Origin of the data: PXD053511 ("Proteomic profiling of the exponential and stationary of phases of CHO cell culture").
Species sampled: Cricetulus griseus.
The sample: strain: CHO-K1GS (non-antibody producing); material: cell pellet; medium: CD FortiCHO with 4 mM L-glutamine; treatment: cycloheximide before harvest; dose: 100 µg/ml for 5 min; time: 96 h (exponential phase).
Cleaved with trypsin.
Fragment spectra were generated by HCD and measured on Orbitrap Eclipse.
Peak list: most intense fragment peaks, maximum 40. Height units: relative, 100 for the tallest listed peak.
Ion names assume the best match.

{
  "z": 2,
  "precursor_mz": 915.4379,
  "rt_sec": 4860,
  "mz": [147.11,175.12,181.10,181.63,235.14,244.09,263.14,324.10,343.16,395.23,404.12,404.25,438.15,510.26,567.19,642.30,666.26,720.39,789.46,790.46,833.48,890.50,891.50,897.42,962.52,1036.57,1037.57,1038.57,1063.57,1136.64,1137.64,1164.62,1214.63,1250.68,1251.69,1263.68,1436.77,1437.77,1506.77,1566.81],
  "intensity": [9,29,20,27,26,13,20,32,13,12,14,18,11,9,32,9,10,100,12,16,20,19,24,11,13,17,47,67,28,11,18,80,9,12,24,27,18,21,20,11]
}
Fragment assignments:
mz,ion
147.11,y1+
395.23,y3+
510.26,y4+
720.39,y6+
833.48,y7+
962.52,y8+
1063.57,y9+
1164.62,y10+
1263.68,y11+
1506.77,y13+
324.10,b2+
438.15,b3+
567.19,b4+
666.26,b5+
244.09,int. NE
343.16,int. NEV
404.12,int. C[Carbamidomethyl]NE
Matches: {"YC[Carbamidomethyl]NEVTTEIPLDFTK": "near certain, 99%"}
Theoretical neutral mass: 1828.8553 Da; Precursor error: +3.2 ppm; Bonds covered: 11 of 14; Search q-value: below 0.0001; Stretches of unproven order: Y1-C2, P10-L11, F13-T14